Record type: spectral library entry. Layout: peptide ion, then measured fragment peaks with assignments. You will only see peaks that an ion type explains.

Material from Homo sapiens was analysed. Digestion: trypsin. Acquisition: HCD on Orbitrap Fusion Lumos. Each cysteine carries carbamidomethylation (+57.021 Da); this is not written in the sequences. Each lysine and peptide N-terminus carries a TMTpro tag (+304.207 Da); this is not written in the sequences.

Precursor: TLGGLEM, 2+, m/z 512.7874
143.118 / 0.033 = internal LG-CO
150.058 / 0.260 = y1
171.113 / 0.015 = internal LG
215.139 / 0.015 = internal LE-CO
243.134 / 0.025 = internal LE
261.091 / 0.290 = y2-H2O
279.101 / 0.018 = y2
305.215 / 0.024 = cleaved tag
378.267 / 0.015 = a1
406.263 / 0.144 = b1
491.352 / 0.014 = a2
501.337 / 0.016 = b2-H2O
519.347 / 0.081 = b2
576.368 / 0.127 = b3
605.395 / 0.051 = a4
615.380 / 0.014 = b4-H2O
633.390 / 1.000 = b4
718.479 / 0.228 = a5
746.474 / 0.302 = b5
847.521 / 0.036 = a6
875.516 / 0.097 = b6
Confidence: high

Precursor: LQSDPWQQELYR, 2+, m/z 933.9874
175.118 / 0.046 = y1
305.214 / 0.038 = cleaved tag
321.155 / 0.010 = y2-NH3
390.303 / 0.037 = a1
412.198 / 0.012 = internal PWQ
418.298 / 0.098 = b1
451.265 / 0.031 = y3
518.362 / 0.012 = a2
540.255 / 0.010 = internal PWQQ
546.357 / 0.042 = b2
580.308 / 0.023 = y4
633.388 / 0.021 = b3
708.367 / 0.015 = y5
748.416 / 0.277 = b4
782.382 / 0.012 = internal PWQQEL
836.424 / 0.015 = y6
924.983 / 0.023 = precursor-H2O^2
1031.548 / 0.023 = b6
1101.545 / 0.011 = y8-H2O
1102.531 / 0.034 = y8-NH3
1119.556 / 1.000 = y8
1159.605 / 0.027 = b7
1217.558 / 0.011 = y9-NH3
1234.583 / 0.030 = y9
1321.616 / 0.037 = y10
1416.706 / 0.023 = b9
1431.658 / 0.012 = y11-H2O
1432.653 / 0.022 = y11-NH3
1449.674 / 0.068 = y11
Confidence: high

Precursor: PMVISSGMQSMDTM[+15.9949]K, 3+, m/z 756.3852
198.087 / 0.058 = internal QS-H2O
216.098 / 0.052 = internal QS
260.106 / 0.055 = internal MQ
299.681 / 0.055 = y2^2
305.214 / 0.099 = cleaved tag
350.205 / 0.088 = y3^2
398.713 / 0.068 = y4-H2O^2
451.320 / 0.502 = y1
533.308 / 0.331 = b2
534.357 / 0.140 = y2-CH4SO
598.356 / 0.225 = y2
604.382 / 0.087 = a3
632.377 / 1.000 = b3
635.405 / 0.182 = y3-CH4SO
699.404 / 0.214 = y3
745.461 / 0.601 = b4
750.432 / 0.248 = y4-CH4SO
796.420 / 0.067 = y4-H2O
814.430 / 0.320 = y4
814.483 / 0.052 = b5-H2O
832.493 / 0.228 = b5
881.472 / 0.108 = y5-CH4SO
901.514 / 0.089 = b6-H2O
919.525 / 0.103 = b6
945.470 / 0.128 = y5
958.536 / 0.148 = b7-H2O
968.505 / 0.176 = y6-CH4SO
976.546 / 0.471 = b7
1014.492 / 0.056 = y6-H2O
1032.503 / 0.185 = y6
1079.591 / 0.062 = a8
1107.586 / 0.262 = b8
1235.645 / 0.093 = b9
Confidence: high